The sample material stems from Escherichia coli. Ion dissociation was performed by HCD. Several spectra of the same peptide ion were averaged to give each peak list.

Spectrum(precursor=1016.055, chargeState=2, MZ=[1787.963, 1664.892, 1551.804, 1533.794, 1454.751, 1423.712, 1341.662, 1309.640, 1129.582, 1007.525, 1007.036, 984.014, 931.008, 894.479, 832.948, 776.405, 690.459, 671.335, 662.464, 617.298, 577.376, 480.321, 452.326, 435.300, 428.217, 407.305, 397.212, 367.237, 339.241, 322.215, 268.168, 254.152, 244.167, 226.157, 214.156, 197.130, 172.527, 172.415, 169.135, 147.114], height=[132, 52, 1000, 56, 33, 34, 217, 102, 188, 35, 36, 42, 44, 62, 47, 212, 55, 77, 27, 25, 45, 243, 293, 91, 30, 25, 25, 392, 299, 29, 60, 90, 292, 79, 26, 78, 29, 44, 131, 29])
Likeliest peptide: LGPVIPLPDGYTGHVRDPK
Certainty: 99%
Modified residues: none; Elemental formula: C93H147N25O26; Order taken from the database: L1-G2, P8-D9, G10-D17
Peak identities: y14+ (1551.804), b4+ (367.237), a4+ (339.241), a5+ (452.326), y2+ (244.167), b5+ (480.321), y12+ (1341.662), y14++ (776.405), y10+ (1129.582), b17+ (1787.963), int PV-CO (169.135), int GPV (254.152), y2-H2O+ (226.157), int PV (197.130), y12++ (671.335), b17++ (894.479), b3+ (268.168), y14-H2O+ (1533.794), b7+ (690.459), y15+ (1664.892), y15++ (832.948), b6+ (577.376), y17++ (931.008), y13+ (1454.751), y1+ (147.114), a7+ (662.464)